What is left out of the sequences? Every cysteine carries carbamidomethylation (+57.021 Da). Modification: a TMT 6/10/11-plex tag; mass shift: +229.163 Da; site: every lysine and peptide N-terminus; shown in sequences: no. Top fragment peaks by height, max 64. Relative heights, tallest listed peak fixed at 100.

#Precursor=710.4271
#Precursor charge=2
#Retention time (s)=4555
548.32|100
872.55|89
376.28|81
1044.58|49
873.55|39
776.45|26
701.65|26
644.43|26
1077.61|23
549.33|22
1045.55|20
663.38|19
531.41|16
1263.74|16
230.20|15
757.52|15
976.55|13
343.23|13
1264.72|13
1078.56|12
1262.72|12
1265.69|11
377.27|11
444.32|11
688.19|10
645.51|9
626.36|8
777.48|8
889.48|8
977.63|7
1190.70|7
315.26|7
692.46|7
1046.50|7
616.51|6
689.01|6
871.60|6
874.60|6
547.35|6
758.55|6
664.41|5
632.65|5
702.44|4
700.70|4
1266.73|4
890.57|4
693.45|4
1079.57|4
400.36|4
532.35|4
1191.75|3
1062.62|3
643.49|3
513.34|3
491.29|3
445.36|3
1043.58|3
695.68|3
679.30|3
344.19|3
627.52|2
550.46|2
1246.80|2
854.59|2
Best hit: LTSIIN[+0.9840]GDK
Confidence in the match: 98%
Mods: deamidation on N6
Elemental formula: C57[13C]8H112N12[15N]2O20
Monoisotopic mass: 1418.8386 Da
Error: +0.7 ppm
Explained intensity: 80%
Order not shown by the fragments: none
Annotated peaks: 315.26 a1+, 343.23 b1+, 376.28 y1+, 377.27 y1+ isotope, 444.32 b2+, 491.29 y2+, 513.34 b3-H2O+, 531.41 b3+, 532.35 b3+ isotope, 548.32 y3+, 549.33 y3+ isotope, 616.51 a4+, 626.36 b4-H2O+, 627.52 b4-H2O+ isotope, 644.43 b4+, 645.51 b4+ isotope, 663.38 y4+, 664.41 y4+ isotope, 701.65 precursor-H2O++, 757.52 b5+, 776.45 y5+, 777.48 y5+ isotope, 854.59 b6-H2O+, 871.60 y6-H2O+, 872.55 b6+, 873.55 b6+ isotope, 889.48 y6+, 890.57 y6+ isotope, 976.55 y7+, 977.63 y7+ isotope, 1044.58 b8+, 1045.55 b8+ isotope, 1077.61 y8+, 1078.56 y8+ isotope

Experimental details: Material from Synechococcus elongatus PCC 7942 = FACHB-805 was analysed. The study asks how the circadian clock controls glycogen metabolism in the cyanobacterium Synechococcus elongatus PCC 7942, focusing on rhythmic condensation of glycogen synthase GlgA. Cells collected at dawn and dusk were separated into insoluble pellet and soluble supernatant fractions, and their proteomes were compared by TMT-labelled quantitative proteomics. Sample conditions: strain: PCC 7942; time: dawn; extract: insoluble pellet fraction. The digestion used trypsin. Instrument: Orbitrap Fusion Lumos; fragmentation: CID. MS2 resolution: low (0.5 m/z tolerance).